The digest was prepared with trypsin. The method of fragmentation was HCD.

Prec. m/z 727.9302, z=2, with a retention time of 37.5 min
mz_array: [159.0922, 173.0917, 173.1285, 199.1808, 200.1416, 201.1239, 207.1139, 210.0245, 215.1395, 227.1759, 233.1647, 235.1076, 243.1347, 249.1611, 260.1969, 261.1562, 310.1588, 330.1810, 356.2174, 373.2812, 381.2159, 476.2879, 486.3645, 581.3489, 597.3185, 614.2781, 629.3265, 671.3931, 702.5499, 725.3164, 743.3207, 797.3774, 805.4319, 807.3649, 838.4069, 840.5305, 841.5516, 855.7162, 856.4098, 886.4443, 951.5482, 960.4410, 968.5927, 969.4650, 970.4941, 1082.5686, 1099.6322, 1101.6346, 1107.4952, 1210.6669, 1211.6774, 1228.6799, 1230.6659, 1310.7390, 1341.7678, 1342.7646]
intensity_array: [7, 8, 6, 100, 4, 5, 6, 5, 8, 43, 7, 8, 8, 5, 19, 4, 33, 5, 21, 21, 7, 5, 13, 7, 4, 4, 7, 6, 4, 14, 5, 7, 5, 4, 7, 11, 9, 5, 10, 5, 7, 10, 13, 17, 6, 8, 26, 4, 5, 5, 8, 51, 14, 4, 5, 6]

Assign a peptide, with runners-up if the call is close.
{"IIEMQK[Biotin]ILIK": "90%"}

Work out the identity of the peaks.
199.1808,a_2
215.1395,int IE-CO
227.1759,b_2
243.1347,int IE
260.1969,y_2
356.2174,b_3
373.2812,y_3
476.2879,y_6-NH3++
486.3645,y_4
581.3489,int K[Biotin]IL
614.2781,int MQK[Biotin]
671.3931,y_9++
743.3207,int EMQK[Biotin]
840.5305,y_5
968.5927,y_6
1082.5686,b_7
1099.6322,y_7
1210.6669,y_8-H2O
1228.6799,y_8
1341.7678,y_9
1342.7646,y_9 isotope

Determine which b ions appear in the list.
b2, b3 and b7.

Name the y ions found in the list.
y2, y3, y4, y5, y6, y7, y8 and y9.

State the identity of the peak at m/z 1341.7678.
Peak at m/z 1341.7678, assigned y_9: the last 9 residues (IEMQKILIK), charge 1+.

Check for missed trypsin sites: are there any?
No missed sites.